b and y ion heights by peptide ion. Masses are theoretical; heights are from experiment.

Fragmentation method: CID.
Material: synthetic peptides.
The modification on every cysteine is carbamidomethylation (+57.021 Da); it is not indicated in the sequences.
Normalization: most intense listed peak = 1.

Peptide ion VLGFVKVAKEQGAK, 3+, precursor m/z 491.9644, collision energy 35
147.113|0.01 [y1]
202.119|0.01 [y4 2+]
213.160|0.03 [b2]
218.150|0.01 [y2]
270.181|0.01 [b3]
275.171|0.01 [y3]
322.710|0.01 [b6 2+]
330.687|0.01 [y6 2+]
366.206|0.01 [y7 2+]
372.244|0.01 [b7 2+]
403.230|0.01 [y4]
407.763|0.01 [b8 2+]
415.740|0.01 [y8 2+]
417.250|0.01 [b4]
471.810|0.01 [b9 2+]
479.788|0.01 [y9 2+]
516.318|0.01 [b5]
529.322|0.02 [y10 2+]
532.273|0.01 [y5]
536.332|0.01 [b10 2+]
600.361|0.01 [b11 2+]
602.856|0.02 [y11 2+]
628.872|0.01 [b12 2+]
631.367|1.00 [y12 2+]
660.367|0.01 [y6]
664.390|0.01 [b13 2+]
687.909|0.14 [y13 2+]
731.405|0.01 [y7]
743.481|0.01 [b7]
814.519|0.01 [b8]
830.473|0.01 [y8]
942.614|0.01 [b9]
958.568|0.01 [y9]
1057.636|0.01 [y10]
1071.656|0.01 [b10]

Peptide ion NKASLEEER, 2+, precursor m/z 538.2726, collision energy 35
175.119|0.10 [y1]
201.111|0.01 [b4 2+]
243.145|0.75 [b2]
304.162|0.15 [y2]
314.182|0.14 [b3]
322.174|0.02 [b6 2+]
338.169|0.05 [y5 2+]
381.685|0.03 [y6 2+]
386.695|0.02 [b7 2+]
401.214|0.10 [b4]
417.204|0.03 [y7 2+]
433.204|0.09 [y3]
451.217|0.04 [b8 2+]
481.251|0.19 [y8 2+]
514.298|0.08 [b5]
562.247|0.08 [y4]
643.341|0.04 [b6]
675.331|0.13 [y5]
762.363|0.55 [y6]
772.384|0.12 [b7]
833.400|1.00 [y7]
901.426|0.06 [b8]
961.495|0.01 [y8]

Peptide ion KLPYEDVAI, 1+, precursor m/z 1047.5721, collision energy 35
302.207|0.01 [y3]
339.239|0.01 [b3]
502.302|0.04 [b4]
546.277|0.02 [y5]
631.345|0.13 [b5]
709.340|0.01 [y6]
746.372|0.27 [b6]
806.393|0.86 [y7]
845.440|0.80 [b7]
916.477|1.00 [b8]
919.477|0.22 [y8]

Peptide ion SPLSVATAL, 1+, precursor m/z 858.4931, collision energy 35
298.176|0.04 [b3]
304.187|0.01 [y3]
375.224|0.01 [y4]
385.208|0.03 [b4]
474.292|0.05 [y5]
484.277|0.18 [b5]
555.314|0.50 [b6]
561.324|0.07 [y6]
656.361|0.49 [b7]
674.408|0.06 [y7]
727.398|1.00 [b8]
771.461|0.01 [y8]

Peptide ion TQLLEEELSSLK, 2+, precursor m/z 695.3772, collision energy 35
230.114|0.33 [b2]
260.197|0.02 [y2]
343.198|0.36 [b3]
347.229|0.15 [y3]
403.219|0.01 [y7 2+]
434.261|0.29 [y4]
456.282|0.16 [b4]
467.740|0.01 [y8 2+]
524.282|0.01 [y9 2+]
547.345|0.14 [y5]
580.824|0.05 [y10 2+]
585.324|0.13 [b5]
644.853|0.05 [y11 2+]
676.388|0.16 [y6]
714.367|0.04 [b6]
805.430|0.41 [y7]
843.409|0.08 [b7]
934.473|0.85 [y8]
956.494|0.19 [b8]
1043.526|0.13 [b9]
1047.557|0.75 [y9]
1130.558|0.01 [b10]
1160.641|1.00 [y10]
1243.642|0.01 [b11]
1288.699|0.01 [y11]

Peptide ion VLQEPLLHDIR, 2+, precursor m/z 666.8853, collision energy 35
213.160|0.02 [b2]
288.203|0.57 [y2]
341.218|0.08 [b3]
403.230|0.05 [y3]
432.259|0.05 [y7 2+]
470.261|0.12 [b4]
496.780|0.01 [y8 2+]
523.287|0.01 [b9 2+]
540.289|0.19 [y4]
560.809|0.20 [y9 2+]
567.314|0.01 [b5]
579.830|0.01 [b10 2+]
617.351|0.14 [y10 2+]
653.373|0.08 [y5]
680.398|0.03 [b6]
766.457|0.03 [y6]
793.482|0.11 [b7]
863.510|1.00 [y7]
930.541|0.07 [b8]
992.552|0.25 [y8]
1045.568|0.85 [b9]
1120.611|0.12 [y9]
1158.652|0.05 [b10]
1233.695|0.01 [y10]

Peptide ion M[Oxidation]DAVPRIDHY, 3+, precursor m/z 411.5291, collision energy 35
182.081|0.18 [y1]
263.070|0.15 [b2]
274.129|0.01 [y4 2+]
319.140|0.04 [y2]
334.107|0.08 [b3]
343.668|0.01 [b6 2+]
352.180|0.04 [y5 2+]
400.706|1.00 [y6 2+]
433.175|0.03 [b4]
434.167|0.01 [y3]
450.240|0.46 [y7 2+]
457.724|0.02 [b8 2+]
485.759|0.66 [y8 2+]
526.253|0.24 [b9 2+]
530.228|0.01 [b5]
543.272|0.39 [y9 2+]
547.251|0.03 [y4]
703.352|0.01 [y5]
799.413|0.01 [b7]
800.405|0.03 [y6]
899.473|0.01 [y7]
914.440|0.01 [b8]

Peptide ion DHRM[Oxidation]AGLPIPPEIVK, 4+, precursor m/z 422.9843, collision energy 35
127.050|0.01 [b2 2+]
137.070|0.01 [b3 3+]
147.113|0.01 [y1]
186.081|0.01 [b4 3+]
205.101|0.01 [b3 2+]
246.181|0.01 [y2]
253.093|0.01 [b2]
293.184|0.01 [y5 2+]
298.813|0.22 [b8 3+]
314.137|0.01 [b5 2+]
336.508|0.07 [b9 3+]
341.710|1.00 [y6 2+]
342.648|0.07 [b6 2+]
359.265|0.01 [y3]
368.859|0.12 [b10 3+]
399.190|0.40 [b7 2+]
401.210|0.02 [b11 3+]
409.194|0.02 [b3]
444.224|0.01 [b12 3+]
446.779|0.01 [y8 2+]
447.716|0.51 [b8 2+]
479.615|0.01 [y13 3+]
481.919|0.01 [b13 3+]
488.308|0.01 [y4]
503.321|0.02 [y9 2+]
504.258|0.87 [b9 2+]
514.941|0.01 [b14 3+]
525.301|0.01 [y14 3+]
552.785|0.01 [b10 2+]
556.230|0.01 [b4]
567.350|0.01 [y11 2+]
585.361|0.19 [y5]
601.311|0.01 [b11 2+]
627.267|0.01 [b5]
682.413|0.52 [y6]
684.288|0.02 [b6]
722.374|0.01 [b13 2+]
771.909|0.01 [b14 2+]
787.448|0.01 [y14 2+]
797.372|0.01 [b7]
894.425|0.01 [b8]
1007.509|0.01 [b9]

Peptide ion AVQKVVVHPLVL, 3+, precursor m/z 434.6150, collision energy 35
132.102|0.04 [y1]
171.113|0.01 [b2]
214.137|0.01 [b4 2+]
231.170|0.02 [y2]
263.671|0.01 [b5 2+]
289.687|0.01 [y5 2+]
299.171|0.01 [b3]
339.221|0.01 [y6 2+]
344.254|0.03 [y3]
427.266|0.01 [b4]
438.289|0.01 [y8 2+]
441.307|0.01 [y4]
502.337|0.01 [y9 2+]
526.335|0.01 [b5]
536.337|0.08 [b10 2+]
566.366|0.05 [y10 2+]
578.366|0.01 [y5]
585.872|1.00 [b11 2+]
615.900|0.01 [y11 2+]
625.403|0.01 [b6]
677.434|0.01 [y6]
724.472|0.01 [b7]
776.503|0.01 [y7]
861.531|0.01 [b8]
875.571|0.01 [y8]

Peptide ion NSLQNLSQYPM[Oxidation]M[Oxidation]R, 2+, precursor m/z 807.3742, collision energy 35
315.166|0.04 [b3]
322.154|0.01 [y2]
429.186|0.01 [y6 2+]
443.225|0.03 [b4]
469.190|0.02 [y3]
472.702|0.01 [y7 2+]
529.244|0.01 [y8 2+]
557.268|0.03 [b5]
566.242|1.00 [y4]
586.265|0.01 [y9 2+]
650.295|0.04 [y10 2+]
670.352|0.23 [b6]
706.837|0.12 [y11 2+]
729.306|0.69 [y5]
750.353|0.03 [y12 2+]
757.384|0.06 [b7]
857.364|0.20 [y6]
885.442|0.18 [b8]
944.396|0.62 [y7]
1048.506|0.42 [b9]
1057.480|0.11 [y8]
1145.559|0.01 [b10]
1171.523|0.17 [y9]
1292.594|0.01 [b11]
1299.582|0.07 [y10]
1412.666|0.01 [y11]
1439.629|0.02 [b12]